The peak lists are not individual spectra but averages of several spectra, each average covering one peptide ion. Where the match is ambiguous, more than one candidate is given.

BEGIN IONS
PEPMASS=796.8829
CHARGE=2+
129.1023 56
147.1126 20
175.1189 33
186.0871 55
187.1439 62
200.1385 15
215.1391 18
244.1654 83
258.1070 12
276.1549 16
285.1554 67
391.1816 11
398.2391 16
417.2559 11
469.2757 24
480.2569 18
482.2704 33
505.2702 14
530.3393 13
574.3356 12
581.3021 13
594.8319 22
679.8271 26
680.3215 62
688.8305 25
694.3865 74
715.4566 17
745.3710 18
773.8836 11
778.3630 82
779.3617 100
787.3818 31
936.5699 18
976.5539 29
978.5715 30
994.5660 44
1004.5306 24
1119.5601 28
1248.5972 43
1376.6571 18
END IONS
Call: TLQEDC[Carboxymethyl]EK[Carboxymethyl]LNKR (high, 90%)
Chemical formula: C64H109N19O26S; Theoretical neutral mass: 1591.7512 Da; Backbone bonds with an ion: 4 of 11; Taxon: Escherichia coli
Ions assigned: 175.12 [y1+]; 417.26 [y3+]; 530.34 [y4+]; 215.14 [b2+]; 187.14 [a2+]

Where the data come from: The origin of the sample is Escherichia coli. Fragment ions were generated by HCD.